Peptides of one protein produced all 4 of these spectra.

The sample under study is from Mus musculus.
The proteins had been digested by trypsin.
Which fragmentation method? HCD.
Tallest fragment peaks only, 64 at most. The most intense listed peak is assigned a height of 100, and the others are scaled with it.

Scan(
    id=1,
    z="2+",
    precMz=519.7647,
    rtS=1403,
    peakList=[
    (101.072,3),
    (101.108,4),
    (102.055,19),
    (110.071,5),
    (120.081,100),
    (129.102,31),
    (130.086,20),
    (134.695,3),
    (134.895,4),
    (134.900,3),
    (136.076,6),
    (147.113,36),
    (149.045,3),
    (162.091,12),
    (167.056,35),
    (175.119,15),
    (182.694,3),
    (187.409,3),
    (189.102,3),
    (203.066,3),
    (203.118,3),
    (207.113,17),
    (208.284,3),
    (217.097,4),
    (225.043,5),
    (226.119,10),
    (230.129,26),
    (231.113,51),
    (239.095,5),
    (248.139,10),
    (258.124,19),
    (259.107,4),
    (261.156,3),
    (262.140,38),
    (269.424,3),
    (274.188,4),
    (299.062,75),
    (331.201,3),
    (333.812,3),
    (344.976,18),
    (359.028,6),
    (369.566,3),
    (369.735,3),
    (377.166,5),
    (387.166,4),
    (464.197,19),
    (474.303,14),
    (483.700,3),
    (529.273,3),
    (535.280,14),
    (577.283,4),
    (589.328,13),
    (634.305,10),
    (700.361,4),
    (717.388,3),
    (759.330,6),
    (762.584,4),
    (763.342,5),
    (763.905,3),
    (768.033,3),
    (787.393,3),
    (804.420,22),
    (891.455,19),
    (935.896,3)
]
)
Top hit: FSSQDSIVR
How sure: near certain
Other contenders: none in contention
Fragment annotation: 120.081 immonium F | 804.420 y7 | 891.455 y8 | 207.113 a2 | 175.119 y1 | 474.303 y4 | 589.328 y5 | 700.361 y6-NH3 | 217.097 b2-H2O | 274.188 y2 | 787.393 y7-NH3 | 717.388 y6 | 101.072 immonium Q

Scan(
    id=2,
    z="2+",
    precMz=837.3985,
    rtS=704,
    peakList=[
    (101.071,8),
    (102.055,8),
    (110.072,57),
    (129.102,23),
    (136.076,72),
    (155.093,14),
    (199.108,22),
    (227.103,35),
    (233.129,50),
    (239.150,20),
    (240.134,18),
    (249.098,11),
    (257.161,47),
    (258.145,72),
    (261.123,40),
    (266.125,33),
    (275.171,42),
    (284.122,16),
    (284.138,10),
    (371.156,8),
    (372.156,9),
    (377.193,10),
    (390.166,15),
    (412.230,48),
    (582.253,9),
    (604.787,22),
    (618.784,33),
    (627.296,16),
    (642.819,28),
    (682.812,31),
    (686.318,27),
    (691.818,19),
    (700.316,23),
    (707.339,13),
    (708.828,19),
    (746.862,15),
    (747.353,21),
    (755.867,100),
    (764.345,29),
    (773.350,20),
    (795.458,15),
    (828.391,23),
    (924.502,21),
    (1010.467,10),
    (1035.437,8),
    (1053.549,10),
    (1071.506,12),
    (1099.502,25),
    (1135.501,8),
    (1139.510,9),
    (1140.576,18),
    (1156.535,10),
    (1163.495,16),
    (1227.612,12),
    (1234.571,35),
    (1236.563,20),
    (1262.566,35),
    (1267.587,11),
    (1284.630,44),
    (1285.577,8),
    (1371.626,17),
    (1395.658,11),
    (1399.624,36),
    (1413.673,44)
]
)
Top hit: YPEGSSEERQVHQK
How sure: near certain
Other contenders: none in contention
Fragment annotation: 755.867 y13 2+ | 258.145 y2-NH3 | 136.076 immonium Y | 110.072 immonium H | 233.129 a2 | 412.230 y3 | 257.161 y2-H2O | 1284.630 y11 | 1413.673 y12 | 275.171 y2 | 261.123 b2 | 1399.624 b12 | 1262.566 b11 | 1234.571 a11 | 227.103 internal PE | 266.125 internal HQ | 764.345 b13 2+ | 642.819 y11 2+ | 828.391 precursor-H2O 2+ | 700.316 b12 2+ | 129.102 y1-H2O | 199.108 internal PE-CO | 924.502 y7 | 747.353 y13-NH3 2+ | 1140.576 y9 | 1371.626 a12 | 1163.495 b10 | 284.122 internal PEG | 795.458 y6 | 746.862 y13-H2O 2+ | 390.166 b3 | 707.339 y12 2+ | 1227.612 y10 | 1395.658 y12-H2O | 1053.549 y8 | 372.156 b3-H2O | 582.253 b10 2+ | 1035.437 b9 | 101.071 immonium Q | 102.055 immonium E | 371.156 internal PEGS | 1135.501 a10

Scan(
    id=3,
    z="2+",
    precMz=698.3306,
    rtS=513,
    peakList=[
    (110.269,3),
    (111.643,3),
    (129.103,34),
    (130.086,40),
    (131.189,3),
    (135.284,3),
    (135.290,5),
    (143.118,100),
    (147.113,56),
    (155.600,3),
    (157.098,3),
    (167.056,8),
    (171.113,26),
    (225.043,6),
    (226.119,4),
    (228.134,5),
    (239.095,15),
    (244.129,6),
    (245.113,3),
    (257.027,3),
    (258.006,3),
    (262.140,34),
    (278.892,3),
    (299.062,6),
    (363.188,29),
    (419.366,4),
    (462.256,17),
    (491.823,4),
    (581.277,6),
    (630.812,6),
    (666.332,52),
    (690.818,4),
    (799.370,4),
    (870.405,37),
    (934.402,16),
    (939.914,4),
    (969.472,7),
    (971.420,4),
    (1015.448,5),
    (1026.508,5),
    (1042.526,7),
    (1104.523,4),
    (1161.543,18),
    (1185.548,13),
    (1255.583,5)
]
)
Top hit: AVGSNSRM[Oxidation]DVTDK
How sure: near certain
Other contenders: none in contention
Fragment annotation: 143.118 a2 | 147.113 y1 | 666.332 precursor-CH4SO 2+ | 130.086 y1-NH3 | 870.405 b9-CH4SO | 262.140 y2 | 129.103 y1-H2O | 363.188 y3 | 171.113 b2 | 1161.543 y11-CH4SO | 462.256 y4 | 934.402 b9 | 1185.548 b12-CH4SO | 969.472 b10-CH4SO | 244.129 y2-H2O | 228.134 b3 | 1104.523 y10-CH4SO | 157.098 internal VG | 245.113 y2-NH3

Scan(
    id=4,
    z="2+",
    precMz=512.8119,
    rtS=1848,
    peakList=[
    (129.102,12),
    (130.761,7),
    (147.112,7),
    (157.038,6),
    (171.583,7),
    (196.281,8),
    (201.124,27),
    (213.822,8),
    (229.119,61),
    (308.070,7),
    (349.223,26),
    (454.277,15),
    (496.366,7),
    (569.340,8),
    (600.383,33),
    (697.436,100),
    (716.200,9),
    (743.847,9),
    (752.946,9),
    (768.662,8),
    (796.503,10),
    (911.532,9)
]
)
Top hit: IDVPSLRPK
How sure: near certain
Other contenders: none in contention
Fragment annotation: 697.436 y6 | 229.119 b2 | 600.383 y5 | 201.124 a2 | 349.223 y6 2+ | 454.277 internal PSLR | 129.102 y1-H2O | 796.503 y7 | 911.532 y8 | 147.112 y1

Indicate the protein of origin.
Protein-glutamine gamma-glutamyltransferase E (Tgm3, Q08189).

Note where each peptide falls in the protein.
FSSQDSIVR (25-33), AVGSNSRMDVTDK (427-439), YPEGSSEERQVHQK (442-455), IDVPSLRPK (644-652).

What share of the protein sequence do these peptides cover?
6% of the sequence (45 out of 693 residues).